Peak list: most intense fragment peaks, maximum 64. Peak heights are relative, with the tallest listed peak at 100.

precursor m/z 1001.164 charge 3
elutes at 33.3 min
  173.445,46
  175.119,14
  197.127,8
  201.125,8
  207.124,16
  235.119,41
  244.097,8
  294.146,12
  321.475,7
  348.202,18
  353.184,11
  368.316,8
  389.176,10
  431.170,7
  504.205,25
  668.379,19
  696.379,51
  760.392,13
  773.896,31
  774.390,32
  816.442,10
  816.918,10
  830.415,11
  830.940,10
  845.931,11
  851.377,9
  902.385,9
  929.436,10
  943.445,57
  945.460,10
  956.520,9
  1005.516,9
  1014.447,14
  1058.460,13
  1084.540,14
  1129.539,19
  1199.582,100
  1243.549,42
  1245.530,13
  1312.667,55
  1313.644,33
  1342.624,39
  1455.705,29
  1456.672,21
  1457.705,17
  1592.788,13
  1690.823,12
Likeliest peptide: RTPQNVPYQDLPHLVNADGQYLFC[Carbamidomethyl]R
Posterior probability: 0.90
Molecular formula: C133H201N39O39S
Theoretical neutral mass: 3000.4665 Da
Cleavages seen: 9 of 24
Protein: Monoglyceride lipase (Mgll, O35678)
Residues: 9-33
Residues whose order the peaks leave open: R1-V6, P7-D10, P12-H13, N16-A17, G19-C24
Fragment ions: 175.119 [y1], 943.445 [y7], 1058.460 [y8], 1243.549 [y10], 1342.624 [y11], 1455.705 [y12], 696.379 [b6], 1199.582 [b10], 1312.667 [b11], 773.896 [b13(2+)], 197.127 [internal VP], 207.124 [internal PH-CO], 235.119 [internal PH], 348.202 [internal LPH]

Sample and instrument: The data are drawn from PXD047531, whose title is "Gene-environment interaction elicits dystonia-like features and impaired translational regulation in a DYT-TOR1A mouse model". The sample originates from Mus musculus. Sample conditions: material: cerebral cortex; treatment: naive (no nerve injury); fraction: 5. Digestion was done with trypsin. Fragmentation by HCD; spectra measured on Orbitrap Fusion.